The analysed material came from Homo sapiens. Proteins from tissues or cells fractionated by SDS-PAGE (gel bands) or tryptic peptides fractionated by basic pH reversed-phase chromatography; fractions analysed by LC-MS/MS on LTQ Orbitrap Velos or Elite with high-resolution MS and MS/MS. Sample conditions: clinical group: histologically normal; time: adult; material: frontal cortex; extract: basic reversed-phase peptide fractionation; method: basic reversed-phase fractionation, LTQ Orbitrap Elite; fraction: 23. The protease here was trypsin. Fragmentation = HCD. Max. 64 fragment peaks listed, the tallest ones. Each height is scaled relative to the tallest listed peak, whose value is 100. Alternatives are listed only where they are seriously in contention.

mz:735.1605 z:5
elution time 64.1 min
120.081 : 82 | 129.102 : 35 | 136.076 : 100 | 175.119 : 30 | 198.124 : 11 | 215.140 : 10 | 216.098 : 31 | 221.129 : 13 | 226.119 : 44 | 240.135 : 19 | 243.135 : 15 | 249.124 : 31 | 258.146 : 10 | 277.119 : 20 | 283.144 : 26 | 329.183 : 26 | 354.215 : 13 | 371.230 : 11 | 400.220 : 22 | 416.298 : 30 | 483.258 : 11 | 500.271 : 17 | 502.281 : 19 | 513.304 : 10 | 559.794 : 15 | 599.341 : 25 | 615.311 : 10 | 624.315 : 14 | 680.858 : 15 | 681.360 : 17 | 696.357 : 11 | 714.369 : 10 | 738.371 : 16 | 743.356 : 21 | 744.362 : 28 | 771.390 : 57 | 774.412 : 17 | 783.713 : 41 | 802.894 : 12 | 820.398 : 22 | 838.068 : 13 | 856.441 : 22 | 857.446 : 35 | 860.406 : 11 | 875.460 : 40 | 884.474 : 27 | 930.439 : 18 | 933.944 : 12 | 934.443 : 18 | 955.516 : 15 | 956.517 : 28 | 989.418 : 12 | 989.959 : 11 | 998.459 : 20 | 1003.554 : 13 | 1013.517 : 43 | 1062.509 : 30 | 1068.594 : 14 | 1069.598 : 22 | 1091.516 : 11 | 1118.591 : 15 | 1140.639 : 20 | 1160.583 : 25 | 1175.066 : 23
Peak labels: y1 = 175.119, y3 = 416.298, y6 = 774.412, y7 = 875.460, y8 = 1003.554, y8++ = 502.281, y9 = 1118.591, y9++ = 559.794, y10++ = 624.315, y11++ = 680.858, y12++ = 738.371, y13++ = 802.894, y14++ = 860.406, y15++ = 933.944, y16++ = 998.459, y17++ = 1062.509, y19++ = 1175.066, y19+++ = 783.713, y20+++ = 838.068, b2 = 258.146, b3 = 371.230, b4 = 500.271, b5 = 599.341, b6 = 714.369, b7 = 771.390, b8 = 884.474, b9 = 1013.517, b10 = 1160.583, y7-H2O = 857.446, y10-H2O++ = 615.311, b2-H2O = 240.135, b6-H2O = 696.357, internal-PQ-CO = 198.124, internal-EL-CO = 215.140, internal-PQ = 226.119, internal-EL = 243.135, internal-EF-CO = 249.124, internal-EF = 277.119, internal-PQK = 354.215, internal-PQKE = 483.258, Imm-F = 120.081, Imm-Y = 136.076, y11++ M+1 = 681.360, y15++ M+1 = 934.443
Top candidate: KELEVN(deam)GIEFYPQKEFDEDLEDKTENDKIR (confident, 99%)
Modified residues: deamidation on N6 | Elemental formula: C161H247N39O59 | Theoretical neutral mass: 3670.7526 Da | Matched intensity: 72%